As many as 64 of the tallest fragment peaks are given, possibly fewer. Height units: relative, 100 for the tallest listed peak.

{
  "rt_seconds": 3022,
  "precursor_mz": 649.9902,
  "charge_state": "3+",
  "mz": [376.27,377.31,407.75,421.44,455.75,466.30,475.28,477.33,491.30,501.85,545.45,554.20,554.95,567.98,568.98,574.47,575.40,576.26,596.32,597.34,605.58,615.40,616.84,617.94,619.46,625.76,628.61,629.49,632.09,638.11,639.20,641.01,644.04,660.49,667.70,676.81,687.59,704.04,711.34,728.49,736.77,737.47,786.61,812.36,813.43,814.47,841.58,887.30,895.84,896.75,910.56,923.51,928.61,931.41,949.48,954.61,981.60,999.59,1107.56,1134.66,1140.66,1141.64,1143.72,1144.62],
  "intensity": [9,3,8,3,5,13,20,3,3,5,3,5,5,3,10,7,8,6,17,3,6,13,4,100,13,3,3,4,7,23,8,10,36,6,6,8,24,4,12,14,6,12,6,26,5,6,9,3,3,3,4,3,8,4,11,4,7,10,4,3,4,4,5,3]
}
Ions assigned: 596.32: y4, 711.34: y5, 812.36: y6, 949.48: y7, 475.28: y7^2, 1107.56: y9, 407.75: y10^3, 615.40: b3, 728.49: b4, 841.58: b5, 928.61: b6, 999.59: b7, 568.98: b8^2, 619.46: b9^2, 676.81: b10^2, 931.41: y7-H2O, 466.30: y7-H2O^2, 910.56: b6-H2O, 981.60: b7-H2O, 644.04: precursor-H2O^3, 813.43: y6 iso1
Call: [+229.1629]-QQELLSAHTDFC[+57.0215]NR
Confidence in the match: 99%
Other possibilities: none
Mods: a TMT 6/10/11-plex tag on the N-terminus and carbamidomethylation on C12
Formula: C79[13C]4H131N24[15N]O27S
Theoretical neutral mass: 1946.9471 Da
Mass error: +0.8 ppm
Intensity explained: 43%
Source protein: E3 ubiquitin-protein ligase ZNF598 (ZNF598, Q86UK7)
Taxon: Homo sapiens
Precursor neutral mass: 1946.949 Da
Order not shown by the fragments: Q1-E3, F11-R14

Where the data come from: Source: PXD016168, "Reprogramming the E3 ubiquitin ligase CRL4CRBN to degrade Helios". The sample comes from Homo sapiens. The sample: run type: fraction series; strain: Jurkat; material: cells; health: T-cell acute lymphoblastic leukemia cell line; time: 4 hours; tmt channels: vehicle (DMSO) x3, ALV1 1 µM, ALV2 1 µM; fraction: 23. Proteins were digested with trypsin. MS instrument: Orbitrap Fusion Lumos | fragmentation: CID. Fragment tolerance: 0.5 m/z.